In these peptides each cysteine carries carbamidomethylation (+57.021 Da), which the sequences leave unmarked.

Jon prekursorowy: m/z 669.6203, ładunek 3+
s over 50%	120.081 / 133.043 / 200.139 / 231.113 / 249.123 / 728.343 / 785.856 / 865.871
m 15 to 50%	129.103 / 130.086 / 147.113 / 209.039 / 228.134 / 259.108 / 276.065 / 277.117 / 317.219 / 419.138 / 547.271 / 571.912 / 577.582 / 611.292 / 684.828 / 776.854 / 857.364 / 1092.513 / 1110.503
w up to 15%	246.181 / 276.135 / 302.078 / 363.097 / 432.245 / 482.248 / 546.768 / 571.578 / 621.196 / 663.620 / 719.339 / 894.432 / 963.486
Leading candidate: EFCDSFEECKKDDAVK (99%)
Modified residues: only the fixed ones; Matched intensity: 75%; Neutral mass: 2005.839 Da; Residues whose order the peaks leave open: E1-F2, C9-K11
Peak annotations: 120.081 imm(F) | 129.103 y1-H2O | 130.086 y1-NH3 | 133.043 imm(C(cam)) | 147.113 y1 | 246.181 y2 | 249.123 a2 | 259.108 b2-H2O | 276.065 internal CD | 277.117 b2 | 317.219 y3 | 363.097 internal CDS | 419.138 b3-H2O | 432.245 y4 | 482.248 y8^2 | 546.768 y9^2 | 547.271 y5 | 577.582 y14^3 | 611.292 y10^2 | 621.196 b5-H2O | 663.620 parent-H2O^3 | 684.828 y11^2 | 719.339 y12-H2O^2 | 728.343 y12^2 | 776.854 y13-H2O^2 | 785.856 y13^2 | 857.364 y14-NH3^2 | 865.871 y14^2 | 963.486 y8

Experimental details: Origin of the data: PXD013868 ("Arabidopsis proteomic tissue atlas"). Organism(s): Arabidopsis thaliana. The sample: strain: Columbia-0; genotype: wild type. Digestion was done with trypsin. Instrument: Q Exactive HF, HCD.